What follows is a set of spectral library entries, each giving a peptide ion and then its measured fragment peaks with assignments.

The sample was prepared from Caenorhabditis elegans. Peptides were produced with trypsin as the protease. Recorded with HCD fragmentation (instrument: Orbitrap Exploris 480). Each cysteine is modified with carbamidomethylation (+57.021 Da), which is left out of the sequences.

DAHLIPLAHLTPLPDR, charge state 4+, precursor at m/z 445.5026
120.080 (31)
129.102 (21)
130.085 (14)
140.085 (5)
147.112 (10)
175.118 (39) [y1]
177.118 (10)
183.111 (6)
185.127 (7)
194.102 (20) [y3^2]
197.128 (13)
201.122 (48)
227.103 (8)
229.118 (14)
256.176 (25)
257.158 (9)
263.956 (6)
289.691 (5)
290.144 (9) [y2]
322.187 (16) [int. AHL]
324.129 (16) [b3]
332.194 (7)
355.197 (6)
375.219 (7)
376.151 (8)
387.196 (81) [y3]
392.209 (13)
407.545 (8)
409.699 (8)
423.543 (9)
424.748 (9)
424.882 (9)
430.550 (100)
437.213 (14) [b4]
438.317 (9)
439.878 (10)
447.254 (9)
450.239 (28)
458.222 (7)
466.312 (29)
467.223 (21)
481.218 (11)
484.766 (21) [b9^2]
513.310 (8)
515.331 (7)
522.264 (18)
522.760 (17)
531.265 (18)
534.287 (29)
541.307 (15) [b10^2]
545.262 (9)
550.295 (15) [b5]
551.291 (55)
569.816 (13)
572.264 (9)
581.272 (10)
582.826 (15) [b11-H2O^2]
591.830 (38) [b11^2]
604.279 (8)
615.362 (7)
647.358 (6)
662.396 (7)
749.420 (12)
831.480 (7) [b8]
848.499 (20)
849.489 (8)
1775.902 (7)
Posterior probability: 99%

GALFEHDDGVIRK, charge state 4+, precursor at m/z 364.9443
120.080 (100) [immonium F]
129.065 (13) [b2]
129.102 (21) [y1-H2O]
130.086 (7) [y1-NH3]
131.117 (2)
136.075 (5)
143.117 (3)
145.744 (2)
147.112 (16) [y1]
148.760 (2)
157.132 (10)
165.102 (3)
173.127 (3)
175.118 (8)
185.165 (3)
197.128 (8)
204.133 (4)
215.137 (4)
233.164 (9)
242.150 (3) [b3]
249.095 (5) [int. EH-H2O]
249.123 (19) [int. FE-CO]
253.093 (4) [int. HD]
262.141 (3)
267.108 (5) [int. EH]
277.118 (6) [int. FE]
283.176 (3)
284.186 (3)
286.697 (5) [y5^2]
288.202 (6)
300.177 (2)
303.211 (3) [y2]
307.142 (6)
308.105 (4)
311.168 (2)
316.181 (4)
322.187 (2)
325.161 (2)
329.000 (2)
351.189 (2)
358.165 (2)
373.217 (4)
375.224 (7)
397.199 (3)
400.203 (2)
405.874 (7) [y10^3]
406.206 (12)
414.172 (4) [int. FEH]
416.296 (14) [y3]
453.209 (2)
454.208 (15)
461.247 (3) [y8-H2O^2]
470.251 (30) [y8^2]
487.324 (6)
488.317 (4)
518.284 (3)
525.768 (7) [y9-H2O^2]
534.772 (6) [y9^2]
535.261 (5)
565.242 (8)
572.388 (9) [y5]
581.306 (2)
583.248 (14)
598.357 (3)
608.307 (19) [y10^2]
608.801 (10)
615.384 (3)
617.349 (4)
631.349 (3)
674.341 (3)
687.412 (6) [y6]
701.258 (3)
802.439 (10) [y7]
Posterior probability: 99%

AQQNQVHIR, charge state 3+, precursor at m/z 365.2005
129.065 (15)
129.102 (15)
132.076 (7)
136.075 (24)
146.249 (4)
147.111 (5)
155.081 (4)
166.048 (19)
175.101 (6)
175.118 (62) [y1]
183.075 (42) [b2-NH3]
186.135 (5)
197.105 (5)
200.101 (33) [b2]
209.055 (4)
212.102 (7)
213.134 (13) [y3^2]
214.129 (12)
225.096 (5)
226.081 (14)
237.132 (5) [int. VH]
240.096 (16)
242.437 (8)
243.107 (19) [int. QN]
263.171 (4)
271.173 (6) [y2-NH3]
288.202 (50) [y2]
298.188 (5)
317.691 (8)
318.185 (15) [y5-NH3^2]
318.475 (5)
318.816 (5)
324.493 (16)
329.840 (9)
330.505 (7)
331.688 (9)
335.514 (29)
337.108 (8)
348.172 (10)
349.196 (13)
353.520 (5)
353.849 (9)
354.137 (35)
354.188 (5)
356.680 (4)
370.214 (6)
371.165 (9) [int. QQN]
377.193 (10)
383.716 (19) [y6^2]
389.202 (6)
389.642 (5)
391.158 (6)
408.238 (5) [y3-NH3]
425.260 (100) [y3]
427.671 (7)
430.232 (10)
430.722 (25)
435.244 (4)
438.278 (6)
438.742 (52)
439.233 (87) [y7-NH3^2]
440.735 (4)
443.210 (7)
447.194 (5)
448.242 (6)
453.231 (8)
465.172 (6)
468.212 (4)
477.208 (11)
478.234 (7)
481.207 (4)
482.201 (7)
486.235 (7)
494.749 (27)
502.778 (10)
503.266 (48) [y8-NH3^2]
506.236 (9)
524.327 (47) [y4]
534.308 (8)
583.348 (4)
590.268 (8)
635.361 (9) [y5-NH3]
652.385 (25) [y5]
740.404 (5)
749.400 (7) [y6-NH3]
766.419 (20) [y6]
777.396 (8)
958.443 (4)
Posterior probability: 99%